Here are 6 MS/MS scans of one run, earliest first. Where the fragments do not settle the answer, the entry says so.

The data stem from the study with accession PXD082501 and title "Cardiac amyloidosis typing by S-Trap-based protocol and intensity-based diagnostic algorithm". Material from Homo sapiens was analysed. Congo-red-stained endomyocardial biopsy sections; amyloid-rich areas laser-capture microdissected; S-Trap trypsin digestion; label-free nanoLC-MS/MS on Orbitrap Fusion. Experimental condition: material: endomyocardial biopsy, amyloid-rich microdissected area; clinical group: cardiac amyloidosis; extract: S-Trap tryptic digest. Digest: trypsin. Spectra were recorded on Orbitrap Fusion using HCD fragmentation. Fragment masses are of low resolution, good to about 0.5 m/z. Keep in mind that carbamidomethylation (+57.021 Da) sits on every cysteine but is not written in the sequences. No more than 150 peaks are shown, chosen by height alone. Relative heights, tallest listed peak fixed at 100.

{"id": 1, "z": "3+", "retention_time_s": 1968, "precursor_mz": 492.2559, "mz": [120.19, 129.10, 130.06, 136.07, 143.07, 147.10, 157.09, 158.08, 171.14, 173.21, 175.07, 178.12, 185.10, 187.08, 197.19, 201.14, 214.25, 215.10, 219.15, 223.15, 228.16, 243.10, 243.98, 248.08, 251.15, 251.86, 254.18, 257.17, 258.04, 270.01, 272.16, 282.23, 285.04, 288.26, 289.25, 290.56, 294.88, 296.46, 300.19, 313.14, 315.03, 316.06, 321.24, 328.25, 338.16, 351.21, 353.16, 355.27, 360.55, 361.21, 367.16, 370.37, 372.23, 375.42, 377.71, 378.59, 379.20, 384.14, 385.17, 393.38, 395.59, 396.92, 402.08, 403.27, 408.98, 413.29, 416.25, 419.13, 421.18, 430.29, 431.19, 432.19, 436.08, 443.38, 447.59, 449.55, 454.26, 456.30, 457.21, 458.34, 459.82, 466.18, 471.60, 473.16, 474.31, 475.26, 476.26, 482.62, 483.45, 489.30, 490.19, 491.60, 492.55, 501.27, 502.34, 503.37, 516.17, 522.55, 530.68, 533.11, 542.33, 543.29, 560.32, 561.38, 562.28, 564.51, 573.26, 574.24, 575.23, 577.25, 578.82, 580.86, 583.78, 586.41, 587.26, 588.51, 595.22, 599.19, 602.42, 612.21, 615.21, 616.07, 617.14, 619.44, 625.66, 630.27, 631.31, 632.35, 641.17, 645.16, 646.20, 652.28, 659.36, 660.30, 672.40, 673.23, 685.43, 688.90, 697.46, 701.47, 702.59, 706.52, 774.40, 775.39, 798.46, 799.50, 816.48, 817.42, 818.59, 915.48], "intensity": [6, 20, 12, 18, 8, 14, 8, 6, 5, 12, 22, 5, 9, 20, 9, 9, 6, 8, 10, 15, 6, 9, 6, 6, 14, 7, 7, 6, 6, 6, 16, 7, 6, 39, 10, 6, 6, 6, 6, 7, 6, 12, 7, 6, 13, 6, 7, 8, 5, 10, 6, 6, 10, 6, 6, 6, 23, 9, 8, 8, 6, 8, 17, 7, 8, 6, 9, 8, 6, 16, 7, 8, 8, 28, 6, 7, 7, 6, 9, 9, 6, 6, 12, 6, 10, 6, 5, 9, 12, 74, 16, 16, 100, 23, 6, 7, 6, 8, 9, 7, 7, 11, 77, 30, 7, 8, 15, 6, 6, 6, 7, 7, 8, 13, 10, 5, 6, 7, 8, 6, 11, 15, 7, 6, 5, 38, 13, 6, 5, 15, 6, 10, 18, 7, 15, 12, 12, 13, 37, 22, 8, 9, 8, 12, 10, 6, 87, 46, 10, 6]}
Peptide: K[Methyl]ATDAEADVASLNR
Conf.: 80%
Alternatives: anything else (prob. 20%)
Measured neutral mass: 1473.746 Da
Peak assignments: y1 175.07, y4 489.30, y5 560.32, y6 659.36, y7 774.40, y11^2 580.86, b2 214.25, b4 430.29, b5 501.27, b5^2 251.15, b6 630.27, b7^2 351.21, b8 816.48, b8^2 408.98, b9 915.48, y1-H2O 157.09, y2-NH3 272.16, y5-H2O 542.33, y5-NH3 543.29, y4+i 490.19, b5+i 502.34, y5+i 561.38, y6+i 660.30, b8+i 817.42

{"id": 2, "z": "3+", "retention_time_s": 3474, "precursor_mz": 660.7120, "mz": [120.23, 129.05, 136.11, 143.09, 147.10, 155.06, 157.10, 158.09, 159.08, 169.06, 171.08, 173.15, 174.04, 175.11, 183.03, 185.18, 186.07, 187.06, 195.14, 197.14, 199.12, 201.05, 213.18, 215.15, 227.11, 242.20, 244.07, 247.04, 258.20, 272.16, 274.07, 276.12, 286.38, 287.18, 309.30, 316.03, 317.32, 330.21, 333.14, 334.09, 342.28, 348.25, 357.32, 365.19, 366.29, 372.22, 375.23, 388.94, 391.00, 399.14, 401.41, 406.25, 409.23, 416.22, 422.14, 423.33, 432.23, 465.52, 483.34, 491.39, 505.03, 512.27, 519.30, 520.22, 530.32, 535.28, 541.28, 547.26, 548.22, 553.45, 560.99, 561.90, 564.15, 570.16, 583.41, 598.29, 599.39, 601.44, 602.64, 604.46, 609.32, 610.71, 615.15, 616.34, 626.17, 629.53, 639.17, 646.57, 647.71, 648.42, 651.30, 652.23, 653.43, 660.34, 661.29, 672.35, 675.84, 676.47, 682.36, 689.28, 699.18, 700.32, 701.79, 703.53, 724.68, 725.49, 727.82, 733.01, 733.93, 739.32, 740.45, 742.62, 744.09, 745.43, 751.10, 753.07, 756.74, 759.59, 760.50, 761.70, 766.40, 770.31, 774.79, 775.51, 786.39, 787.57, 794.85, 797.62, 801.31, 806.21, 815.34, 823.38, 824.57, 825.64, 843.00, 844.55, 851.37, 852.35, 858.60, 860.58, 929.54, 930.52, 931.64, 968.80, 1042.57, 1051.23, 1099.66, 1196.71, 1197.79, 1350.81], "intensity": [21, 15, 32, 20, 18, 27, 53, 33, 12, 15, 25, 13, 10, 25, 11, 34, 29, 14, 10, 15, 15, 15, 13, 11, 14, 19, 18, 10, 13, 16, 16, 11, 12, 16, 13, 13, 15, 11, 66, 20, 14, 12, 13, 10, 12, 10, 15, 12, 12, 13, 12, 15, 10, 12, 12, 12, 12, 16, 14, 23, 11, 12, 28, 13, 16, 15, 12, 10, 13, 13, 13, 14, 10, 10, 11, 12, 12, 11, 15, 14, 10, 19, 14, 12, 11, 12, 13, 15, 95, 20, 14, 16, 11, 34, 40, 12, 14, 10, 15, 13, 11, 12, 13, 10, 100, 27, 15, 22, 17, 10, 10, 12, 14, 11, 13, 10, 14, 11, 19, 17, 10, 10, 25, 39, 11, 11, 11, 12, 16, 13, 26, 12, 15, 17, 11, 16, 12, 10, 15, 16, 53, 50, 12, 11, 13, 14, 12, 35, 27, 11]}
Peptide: NAFVTPGPPGIPEVTK[Methyl]ITK
Conf.: 35%
Alternatives: NAFVTPGPPGIPEVTKITK[Methyl] (prob. 10%); NAFVTPGPPGIPE[Methyl]VTKITK (prob. 10%); anything else (prob. 45%)
Measured neutral mass: 1979.114 Da
Peak assignments for the leading candidate: y1 147.10, y5 604.46, y6 703.53, y8 929.54, y9 1042.57, y10 1099.66, y11 1196.71, y12^2 647.71, y13 1350.81, y13^2 675.84, y14^2 724.68, y16^2 824.57, b3 333.14, Imm-F 120.23, y11+i 1197.79

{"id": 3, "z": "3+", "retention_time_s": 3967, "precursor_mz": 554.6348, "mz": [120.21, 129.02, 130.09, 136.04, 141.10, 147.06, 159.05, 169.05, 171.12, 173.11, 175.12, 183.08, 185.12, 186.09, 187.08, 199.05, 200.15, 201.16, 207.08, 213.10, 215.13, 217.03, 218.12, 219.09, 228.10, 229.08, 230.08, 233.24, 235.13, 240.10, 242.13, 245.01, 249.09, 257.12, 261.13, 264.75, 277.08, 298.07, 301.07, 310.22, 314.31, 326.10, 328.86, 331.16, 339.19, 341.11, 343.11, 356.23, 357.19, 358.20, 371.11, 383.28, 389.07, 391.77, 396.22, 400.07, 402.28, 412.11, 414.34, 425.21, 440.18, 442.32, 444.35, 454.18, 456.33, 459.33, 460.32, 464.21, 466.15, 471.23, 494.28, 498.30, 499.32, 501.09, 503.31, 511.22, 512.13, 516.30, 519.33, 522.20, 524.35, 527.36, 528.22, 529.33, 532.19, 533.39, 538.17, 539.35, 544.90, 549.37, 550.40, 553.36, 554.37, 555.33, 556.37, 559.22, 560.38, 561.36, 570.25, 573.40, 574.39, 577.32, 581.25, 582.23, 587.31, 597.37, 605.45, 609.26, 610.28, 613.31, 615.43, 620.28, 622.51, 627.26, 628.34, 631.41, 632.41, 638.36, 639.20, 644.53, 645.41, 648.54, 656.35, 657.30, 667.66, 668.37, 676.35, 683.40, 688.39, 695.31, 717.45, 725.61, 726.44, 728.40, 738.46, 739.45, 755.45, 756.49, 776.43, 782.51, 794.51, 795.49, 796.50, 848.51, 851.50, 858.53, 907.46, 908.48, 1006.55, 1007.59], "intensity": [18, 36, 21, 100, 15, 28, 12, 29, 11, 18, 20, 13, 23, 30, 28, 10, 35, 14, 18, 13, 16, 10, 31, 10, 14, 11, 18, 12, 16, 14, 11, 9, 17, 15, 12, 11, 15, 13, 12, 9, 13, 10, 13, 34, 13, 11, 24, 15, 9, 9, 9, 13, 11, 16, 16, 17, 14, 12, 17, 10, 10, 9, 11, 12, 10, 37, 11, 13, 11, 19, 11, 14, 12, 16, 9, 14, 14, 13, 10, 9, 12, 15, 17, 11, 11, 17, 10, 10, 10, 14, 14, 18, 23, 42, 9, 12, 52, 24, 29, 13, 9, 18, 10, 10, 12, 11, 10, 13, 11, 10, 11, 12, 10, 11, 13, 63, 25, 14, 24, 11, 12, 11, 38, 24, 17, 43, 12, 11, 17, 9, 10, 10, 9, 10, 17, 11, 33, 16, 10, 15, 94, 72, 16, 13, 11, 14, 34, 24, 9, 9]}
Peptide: GQN[Deamidated]VQQVIYATGALAK
Conf.: 70%
Alternatives: GQ[Deamidated]NVQQVIYATGALAK (prob. 25%)
Measured neutral mass: 1660.883 Da
Peak assignments for the leading candidate: y1 147.06, y2 218.12, y3 331.16, y4 402.28, y5 459.33, y6 560.38, y7 631.41, y8 794.51, y9 907.46, y10 1006.55, b2 186.09, b3 301.07, b5 528.22, b6 656.35, b7 755.45, b9^2 516.30, y2-H2O 200.15, b6-H2O 638.36, Imm-Y 136.04, y5+i 460.32, y6+i 561.36, y7+i 632.41, b7+i 756.49, y9+i 908.48

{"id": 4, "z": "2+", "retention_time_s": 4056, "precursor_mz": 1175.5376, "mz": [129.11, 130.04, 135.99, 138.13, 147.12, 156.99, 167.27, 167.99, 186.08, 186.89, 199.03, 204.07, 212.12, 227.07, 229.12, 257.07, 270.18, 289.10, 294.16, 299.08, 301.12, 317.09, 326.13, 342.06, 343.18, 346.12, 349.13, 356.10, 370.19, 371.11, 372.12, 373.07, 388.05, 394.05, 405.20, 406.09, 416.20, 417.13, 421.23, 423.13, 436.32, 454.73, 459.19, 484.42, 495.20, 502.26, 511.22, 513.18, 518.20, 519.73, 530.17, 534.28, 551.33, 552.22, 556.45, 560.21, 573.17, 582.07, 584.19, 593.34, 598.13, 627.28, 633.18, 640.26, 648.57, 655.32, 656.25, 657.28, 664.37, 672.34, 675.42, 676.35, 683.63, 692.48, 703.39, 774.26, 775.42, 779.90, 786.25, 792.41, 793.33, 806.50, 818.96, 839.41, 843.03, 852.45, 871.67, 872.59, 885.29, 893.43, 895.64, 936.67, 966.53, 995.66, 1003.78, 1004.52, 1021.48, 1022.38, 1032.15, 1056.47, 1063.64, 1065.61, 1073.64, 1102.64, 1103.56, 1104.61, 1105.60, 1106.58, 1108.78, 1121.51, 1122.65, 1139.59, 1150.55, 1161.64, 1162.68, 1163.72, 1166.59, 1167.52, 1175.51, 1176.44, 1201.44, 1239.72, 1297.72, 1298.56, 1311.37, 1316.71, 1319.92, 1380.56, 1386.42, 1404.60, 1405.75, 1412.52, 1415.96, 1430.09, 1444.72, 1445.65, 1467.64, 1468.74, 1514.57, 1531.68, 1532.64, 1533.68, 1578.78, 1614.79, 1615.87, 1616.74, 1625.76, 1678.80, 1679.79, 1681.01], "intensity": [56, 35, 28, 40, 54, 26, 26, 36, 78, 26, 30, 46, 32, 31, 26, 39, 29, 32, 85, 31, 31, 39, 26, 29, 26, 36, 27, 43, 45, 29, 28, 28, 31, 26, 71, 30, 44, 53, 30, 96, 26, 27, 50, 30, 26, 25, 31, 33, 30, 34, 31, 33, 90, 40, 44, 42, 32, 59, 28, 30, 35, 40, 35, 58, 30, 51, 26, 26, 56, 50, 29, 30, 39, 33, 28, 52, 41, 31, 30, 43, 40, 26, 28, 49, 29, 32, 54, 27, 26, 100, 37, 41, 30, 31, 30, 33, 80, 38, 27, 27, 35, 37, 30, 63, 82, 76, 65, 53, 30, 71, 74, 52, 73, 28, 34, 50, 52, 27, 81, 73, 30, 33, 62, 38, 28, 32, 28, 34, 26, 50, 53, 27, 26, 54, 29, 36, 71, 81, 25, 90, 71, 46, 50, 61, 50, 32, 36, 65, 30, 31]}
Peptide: AGGAN[Deamidated]SNVFSM[Oxidation]FEQTQIQEFK
Conf.: 85%
Alternatives: AGGANSN[Deamidated]VFSM[Oxidation]FEQTQIQEFK (prob. 10%)
Elemental formula: C102H152N26O36S
Measured neutral mass: 2349.061 Da
Stretches of unproven order: A1-G3
Peak assignments for the leading candidate: y1 147.12, y2 294.16, y3 423.13, y4 551.33, y5 664.37, y6 792.41, y7 893.43, y8 1021.48, y9 1150.55, y10 1297.72, y11 1444.72, y12 1531.68, y13 1678.80, b3 186.08, b4 257.07, b5 372.12, b6 459.19, b7 573.17, b8 672.34, y12-NH3 1514.57, a4 229.12, b2 or y1-H2O 129.11, precursor-H2O^2 1166.59, y4+i 552.22, y8+i 1022.38, y10+i 1298.56, y12+i 1532.64, y13+i 1679.79

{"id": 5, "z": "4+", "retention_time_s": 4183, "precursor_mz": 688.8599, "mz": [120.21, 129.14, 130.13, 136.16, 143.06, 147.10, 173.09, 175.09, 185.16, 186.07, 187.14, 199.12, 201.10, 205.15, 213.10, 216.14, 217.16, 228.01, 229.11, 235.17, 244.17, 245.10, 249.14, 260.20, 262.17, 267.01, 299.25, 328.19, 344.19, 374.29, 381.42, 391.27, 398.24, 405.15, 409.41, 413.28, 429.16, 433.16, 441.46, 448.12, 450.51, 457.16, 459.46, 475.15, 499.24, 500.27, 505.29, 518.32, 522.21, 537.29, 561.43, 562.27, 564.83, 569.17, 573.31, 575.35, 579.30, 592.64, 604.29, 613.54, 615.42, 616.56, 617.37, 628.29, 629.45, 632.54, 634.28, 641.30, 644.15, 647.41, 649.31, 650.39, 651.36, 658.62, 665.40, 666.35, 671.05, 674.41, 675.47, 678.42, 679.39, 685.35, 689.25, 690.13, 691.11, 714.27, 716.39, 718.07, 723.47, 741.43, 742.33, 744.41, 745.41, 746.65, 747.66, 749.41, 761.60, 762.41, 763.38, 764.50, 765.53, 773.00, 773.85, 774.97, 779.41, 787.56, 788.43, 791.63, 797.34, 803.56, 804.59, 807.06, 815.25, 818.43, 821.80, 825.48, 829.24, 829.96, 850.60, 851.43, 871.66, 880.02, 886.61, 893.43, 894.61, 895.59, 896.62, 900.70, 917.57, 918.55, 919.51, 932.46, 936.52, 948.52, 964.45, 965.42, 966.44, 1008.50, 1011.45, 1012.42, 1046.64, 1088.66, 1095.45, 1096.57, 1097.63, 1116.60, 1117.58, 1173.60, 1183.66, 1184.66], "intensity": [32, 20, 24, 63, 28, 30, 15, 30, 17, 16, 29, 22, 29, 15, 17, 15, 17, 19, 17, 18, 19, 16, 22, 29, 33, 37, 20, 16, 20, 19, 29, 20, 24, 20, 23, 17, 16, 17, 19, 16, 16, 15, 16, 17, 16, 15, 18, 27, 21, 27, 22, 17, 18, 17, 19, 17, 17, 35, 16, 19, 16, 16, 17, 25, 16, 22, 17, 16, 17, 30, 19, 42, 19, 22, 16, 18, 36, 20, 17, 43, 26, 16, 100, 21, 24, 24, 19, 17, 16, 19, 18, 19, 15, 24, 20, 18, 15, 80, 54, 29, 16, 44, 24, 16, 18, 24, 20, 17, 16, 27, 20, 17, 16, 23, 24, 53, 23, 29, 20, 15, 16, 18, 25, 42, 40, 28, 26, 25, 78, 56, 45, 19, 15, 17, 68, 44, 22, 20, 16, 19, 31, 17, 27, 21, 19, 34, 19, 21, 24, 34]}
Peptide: unknown
Measured neutral mass: 2751.410 Da

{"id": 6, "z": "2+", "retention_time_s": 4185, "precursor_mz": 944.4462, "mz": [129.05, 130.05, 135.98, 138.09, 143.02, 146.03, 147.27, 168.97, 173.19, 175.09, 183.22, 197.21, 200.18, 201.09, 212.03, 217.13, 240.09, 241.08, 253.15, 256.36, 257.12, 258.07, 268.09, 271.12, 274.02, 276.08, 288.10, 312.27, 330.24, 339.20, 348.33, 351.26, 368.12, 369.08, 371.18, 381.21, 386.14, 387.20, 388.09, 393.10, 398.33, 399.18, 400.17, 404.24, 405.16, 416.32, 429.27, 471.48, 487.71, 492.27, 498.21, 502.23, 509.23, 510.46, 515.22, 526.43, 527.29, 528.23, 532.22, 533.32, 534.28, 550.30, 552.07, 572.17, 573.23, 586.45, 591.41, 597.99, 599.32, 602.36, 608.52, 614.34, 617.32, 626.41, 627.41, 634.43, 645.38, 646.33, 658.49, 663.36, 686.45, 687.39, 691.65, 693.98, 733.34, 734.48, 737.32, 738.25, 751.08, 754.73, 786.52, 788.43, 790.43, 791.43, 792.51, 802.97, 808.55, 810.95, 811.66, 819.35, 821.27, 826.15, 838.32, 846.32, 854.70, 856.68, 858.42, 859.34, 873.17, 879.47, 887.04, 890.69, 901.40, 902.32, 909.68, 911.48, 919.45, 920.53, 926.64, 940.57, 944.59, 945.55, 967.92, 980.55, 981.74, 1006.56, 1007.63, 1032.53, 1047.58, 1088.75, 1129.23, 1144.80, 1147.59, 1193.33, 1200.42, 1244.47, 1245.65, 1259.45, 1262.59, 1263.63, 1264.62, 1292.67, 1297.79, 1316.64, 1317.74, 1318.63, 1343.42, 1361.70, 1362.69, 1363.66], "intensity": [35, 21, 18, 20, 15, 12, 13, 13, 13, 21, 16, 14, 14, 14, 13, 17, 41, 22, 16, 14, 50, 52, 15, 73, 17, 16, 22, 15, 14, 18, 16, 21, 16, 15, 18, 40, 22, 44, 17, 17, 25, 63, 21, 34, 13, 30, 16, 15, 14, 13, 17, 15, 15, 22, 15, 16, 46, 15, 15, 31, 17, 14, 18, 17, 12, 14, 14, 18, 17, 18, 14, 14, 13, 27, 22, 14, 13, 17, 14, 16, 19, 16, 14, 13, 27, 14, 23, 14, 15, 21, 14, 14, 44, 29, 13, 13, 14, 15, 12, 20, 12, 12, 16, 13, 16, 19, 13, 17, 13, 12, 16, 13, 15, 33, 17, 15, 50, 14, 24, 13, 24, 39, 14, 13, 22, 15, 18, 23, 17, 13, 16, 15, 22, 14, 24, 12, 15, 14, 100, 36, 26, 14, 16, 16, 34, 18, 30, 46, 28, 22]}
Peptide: [Formyl]-LEQQVDDLEGSLEQEK
Conf.: 75%
Alternatives: anything else (prob. 25%)
Measured neutral mass: 1886.878 Da
Peak assignments: y1 147.27, y3 404.24, y4 533.32, y5 646.33, y6 733.34, y7 790.43, y8 919.45, y9 1032.53, y10 1147.59, y11 1262.59, y12 1361.70, b2 271.12, b3 399.18, b4 527.29, b5 626.41, y1-H2O 129.05, y3-NH3 387.20, b2-H2O 253.15, b3-H2O 381.21, b4-H2O 509.23, b7-H2O 838.32, a3 371.18, b3+i 400.17, y3+i 405.16, b4+i 528.23, y6+i 734.48, y8+i 920.53, y11+i 1263.63, y12+i 1362.69